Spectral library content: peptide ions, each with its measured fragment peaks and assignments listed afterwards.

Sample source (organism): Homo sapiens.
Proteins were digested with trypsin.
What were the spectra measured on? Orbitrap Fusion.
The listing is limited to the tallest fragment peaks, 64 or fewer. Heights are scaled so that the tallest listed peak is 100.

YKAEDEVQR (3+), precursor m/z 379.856
110.071 [26]
112.087 [11] immonium R-NH3
116.070 [12]
119.049 [15]
120.080 [10]
129.066 [7]
129.102 [100]
130.050 [7]
130.086 [17]
136.076 [95] immonium Y
147.044 [9]
147.113 [13]
148.998 [5]
149.010 [9]
149.031 [6]
154.061 [6]
155.081 [6]
157.109 [5] y1-H2O
158.092 [12] y1-NH3
159.113 [9]
173.093 [6] AE-CO internal
173.468 [14]
175.119 [64] y1
181.098 [5]
183.113 [13]
187.108 [6]
195.113 [6]
200.140 [6] KA internal
201.088 [9] AE internal
210.125 [5]
211.109 [5]
223.109 [5]
226.120 [7]
227.068 [5] ED-H2O internal
227.103 [6]
228.134 [8] VQ internal
245.077 [8] ED internal
247.145 [9]
251.153 [5]
252.099 [5]
257.160 [5]
268.140 [11]
269.126 [11]
275.142 [7] b2-NH3
285.168 [9] y2-H2O
286.152 [46] y2-NH3
288.668 [8]
292.167 [11] b2
303.179 [93] y2
311.173 [6] KAE-H2O internal
316.116 [7] AED internal
329.184 [6] KAE internal
339.171 [5]
357.178 [6] EVQ internal
363.204 [6] b3
402.249 [57] y3
417.223 [8]
444.213 [11] KAED internal
474.244 [7]
492.251 [9] b4
496.262 [5]
513.282 [28] y4-H2O
531.294 [13] y4
607.275 [8] b5
Confidence: confident